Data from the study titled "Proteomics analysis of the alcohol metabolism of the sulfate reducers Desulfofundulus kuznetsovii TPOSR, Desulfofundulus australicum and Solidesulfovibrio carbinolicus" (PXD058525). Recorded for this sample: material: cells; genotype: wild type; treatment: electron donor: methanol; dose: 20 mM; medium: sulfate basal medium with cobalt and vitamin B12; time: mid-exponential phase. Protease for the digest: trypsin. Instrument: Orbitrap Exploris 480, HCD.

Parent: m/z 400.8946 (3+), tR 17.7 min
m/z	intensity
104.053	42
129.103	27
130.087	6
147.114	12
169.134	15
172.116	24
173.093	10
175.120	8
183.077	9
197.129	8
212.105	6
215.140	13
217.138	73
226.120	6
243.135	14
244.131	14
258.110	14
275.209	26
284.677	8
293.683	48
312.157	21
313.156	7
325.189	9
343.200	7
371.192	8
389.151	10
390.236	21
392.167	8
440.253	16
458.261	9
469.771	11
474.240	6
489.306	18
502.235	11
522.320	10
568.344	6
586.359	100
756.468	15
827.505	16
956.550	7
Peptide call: MIEAGLPVDKK (firm, 99%)
Chemical formula: C53H93N13O16S
Monoisotopic mass: 1199.6584 Da
Precursor error: +3.0 ppm
Share of listed intensity explained: 83%
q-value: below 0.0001
Protein: Menaquinol oxidoreductase (C3Y92_18535, A0A4P6HPB2)
Measured neutral mass: 1199.662 Da
Order taken from the database: M1-I2
Assigned peaks:
104.053	42	imm. M
129.103	27	y1-H2O+
130.087	6	y1-NH3+
147.114	12	y1+
169.134	15	PV-CO internal
172.116	24	unknown
173.093	10	unknown
175.120	8	unknown
183.077	9	unknown
197.129	8	PV internal
212.105	6	unknown
215.140	13	IE-CO internal
217.138	73	a2+
226.120	6	unknown
243.135	14	IE internal
244.131	14	DK internal
258.110	14	EAG internal
275.209	26	y2+
284.677	8	y5-H2O++
293.683	48	y5++
312.157	21	PVD internal
313.156	7	unknown
325.189	9	unknown
343.200	7	VDK internal
371.192	8	IEAG internal
389.151	10	unknown
390.236	21	y3+
392.167	8	unknown
440.253	16	PVDK internal
458.261	9	unknown
469.771	11	y9-H2O++
474.240	6	a5+
489.306	18	y4+
502.235	11	b5+
522.320	10	unknown
568.344	6	y5-H2O+
586.359	100	y5+
756.468	15	y7+
827.505	16	y8+
956.550	7	y9+